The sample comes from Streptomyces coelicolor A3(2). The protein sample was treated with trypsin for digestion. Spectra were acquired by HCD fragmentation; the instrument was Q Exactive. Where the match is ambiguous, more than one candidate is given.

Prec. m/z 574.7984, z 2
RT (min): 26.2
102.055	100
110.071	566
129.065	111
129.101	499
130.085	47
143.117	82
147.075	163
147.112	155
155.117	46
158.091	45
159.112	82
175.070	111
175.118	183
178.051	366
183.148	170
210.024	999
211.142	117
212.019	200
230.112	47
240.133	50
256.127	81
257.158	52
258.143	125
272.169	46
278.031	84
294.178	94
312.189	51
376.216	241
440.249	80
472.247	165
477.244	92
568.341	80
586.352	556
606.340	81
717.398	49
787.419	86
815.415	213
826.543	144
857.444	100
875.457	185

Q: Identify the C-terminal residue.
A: It is lysine (K).

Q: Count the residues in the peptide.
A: It has 11 residues.

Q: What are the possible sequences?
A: {"SSVGTMPLTQK": "99%"}

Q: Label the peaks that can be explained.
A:
- 147.112: y1
- 376.216: y3
- 586.352: y5
- 875.457: y8
- 175.070: b2
- 129.101: y1-H2O
- 130.085: y1-NH3
- 257.158: y2-H2O
- 258.143: y2-NH3
- 568.341: y5-H2O
- 857.444: y8-H2O
- 256.127: b3-H2O
- 147.075: a2
- 294.178: internal-PLT-H2O
- 312.189: internal-PLT
- 440.249: internal-PLTQ

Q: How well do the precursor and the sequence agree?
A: Referenced to the computed m/z of 574.8026, the error is -7.4 ppm.

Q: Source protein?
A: Proton transport protein (SCO4498, Q9L0U6), residues 274 to 284.